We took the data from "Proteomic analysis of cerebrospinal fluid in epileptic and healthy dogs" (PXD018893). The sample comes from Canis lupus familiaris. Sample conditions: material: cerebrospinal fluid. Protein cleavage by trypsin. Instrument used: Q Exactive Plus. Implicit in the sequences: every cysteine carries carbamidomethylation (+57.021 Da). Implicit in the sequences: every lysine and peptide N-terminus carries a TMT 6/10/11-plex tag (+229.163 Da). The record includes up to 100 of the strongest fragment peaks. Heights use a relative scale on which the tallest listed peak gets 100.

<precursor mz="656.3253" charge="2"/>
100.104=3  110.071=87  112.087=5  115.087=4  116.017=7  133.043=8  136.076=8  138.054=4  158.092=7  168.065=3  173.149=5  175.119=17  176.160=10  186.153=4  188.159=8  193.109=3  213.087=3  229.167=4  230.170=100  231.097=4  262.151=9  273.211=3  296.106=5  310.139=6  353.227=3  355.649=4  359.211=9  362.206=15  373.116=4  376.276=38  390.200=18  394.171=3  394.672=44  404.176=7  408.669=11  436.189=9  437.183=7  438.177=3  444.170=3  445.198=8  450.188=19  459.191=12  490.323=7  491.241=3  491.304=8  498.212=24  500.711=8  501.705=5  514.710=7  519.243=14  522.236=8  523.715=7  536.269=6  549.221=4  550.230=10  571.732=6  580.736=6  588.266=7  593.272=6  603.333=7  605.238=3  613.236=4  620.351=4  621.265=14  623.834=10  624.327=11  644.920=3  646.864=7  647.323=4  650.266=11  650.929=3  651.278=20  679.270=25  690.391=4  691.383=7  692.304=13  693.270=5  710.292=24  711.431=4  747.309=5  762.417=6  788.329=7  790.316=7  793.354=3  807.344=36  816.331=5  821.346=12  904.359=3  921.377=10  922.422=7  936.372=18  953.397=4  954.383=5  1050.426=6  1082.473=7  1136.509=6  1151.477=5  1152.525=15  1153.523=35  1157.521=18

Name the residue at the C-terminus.
Lysine, i.e. K.

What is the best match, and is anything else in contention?
CCAAEN[+0.9840]K (confidence 0.99)

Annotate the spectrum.
y1 at 376.276, y2 at 491.304, y4 at 691.383, y5 at 762.417, b1 at 390.200, b2 at 550.230, b3 at 621.265, b4 at 692.304, b5 at 821.346, b6 at 936.372, a1 at 362.206, a2 at 522.236, a3 at 593.272, a5 at 793.354, prec-18^2+ at 647.323, imm C(cam) at 133.043, cleaved tag at 230.170

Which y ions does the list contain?
y1, y2, y4 and y5.

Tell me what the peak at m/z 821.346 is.
The peak at m/z 821.346 is b5: the first 5 residues (CCAAE), charge 1+.

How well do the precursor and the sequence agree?
Since the calculated m/z is 656.3255, the error works out to -0.3 ppm.

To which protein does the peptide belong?
Albumin (ALB, P49822), residues 582 to 588.